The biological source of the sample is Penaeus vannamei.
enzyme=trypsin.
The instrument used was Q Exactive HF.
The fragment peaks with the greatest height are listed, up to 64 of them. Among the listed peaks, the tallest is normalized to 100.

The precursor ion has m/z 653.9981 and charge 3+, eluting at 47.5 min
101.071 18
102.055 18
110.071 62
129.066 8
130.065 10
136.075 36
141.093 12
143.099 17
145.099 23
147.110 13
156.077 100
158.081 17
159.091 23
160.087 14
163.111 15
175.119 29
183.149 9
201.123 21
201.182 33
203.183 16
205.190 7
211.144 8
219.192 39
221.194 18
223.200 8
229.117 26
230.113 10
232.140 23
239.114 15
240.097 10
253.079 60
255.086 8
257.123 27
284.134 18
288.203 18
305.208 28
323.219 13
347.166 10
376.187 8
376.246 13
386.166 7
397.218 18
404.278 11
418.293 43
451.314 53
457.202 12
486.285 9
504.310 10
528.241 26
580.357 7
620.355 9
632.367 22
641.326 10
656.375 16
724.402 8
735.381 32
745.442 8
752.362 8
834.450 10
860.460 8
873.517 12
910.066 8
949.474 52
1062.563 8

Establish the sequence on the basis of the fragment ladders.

The precursor's neutral mass is 1958.972 Da, given m/z 653.9981 and charge 3+.

Start at 19.018 (water plus a proton) and follow the y series from the C-terminus:
y1 156.077: +137.059 = H
y2 257.123: +101.046 = T
y3 386.166: +129.043 = E
y4 457.202: +71.036 = A
y5 528.241: +71.039 = A
y6 641.326: +113.085 = L/I
MH+ exceeds the last y ion by 1318.65, corresponding to a gap (residues unknown)

The b ions, taken from the N-terminus, build up from a proton (1.007):
b1 418.293: +417.286 = L/I with the terminal +304.21
b3 620.355: +202.062 = a gap that may be A + M, or D + S (this step gives no order)
b4 735.381: +115.026 = D
b5 834.450: +99.069 = V
b6 949.474: +115.024 = D
b7 1062.563: +113.089 = L/I

Between the cleavages of b 1062.563 and y 641.326, by the precursor mass: 257.10 = a gap that may be A + W, or C(+57.02) + P, or E + Q (this step gives no order)

Combined: (+304.21)-L[202.062]DVDL[257.10]LAAETH. These steps give only the mass of each gap. Leu and Ile weigh the same, so both are written L.

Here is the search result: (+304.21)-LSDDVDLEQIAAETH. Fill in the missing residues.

SD accounts for the 202.062 gap (calc. 202.059).
EQ accounts for the 257.10 gap (calc. 257.101).
Calculated mass 1958.974 Da; observed 1958.972 Da.

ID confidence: 0.99
Fragment assignments:
m/z 101.07: imm. Q
m/z 102.06: imm. E
m/z 110.07: imm. H
m/z 129.07: y2^2+
m/z 156.08: y1
m/z 239.11: y2-18
m/z 257.12: y2
m/z 376.19: y7-18^2+
m/z 386.17: y3
m/z 418.29: b1
m/z 457.20: y4
m/z 528.24: y5
m/z 620.36: b3
m/z 641.33: y6
m/z 735.38: b4
m/z 752.36: y7-17
m/z 834.45: b5
m/z 949.47: b6
m/z 1062.56: b7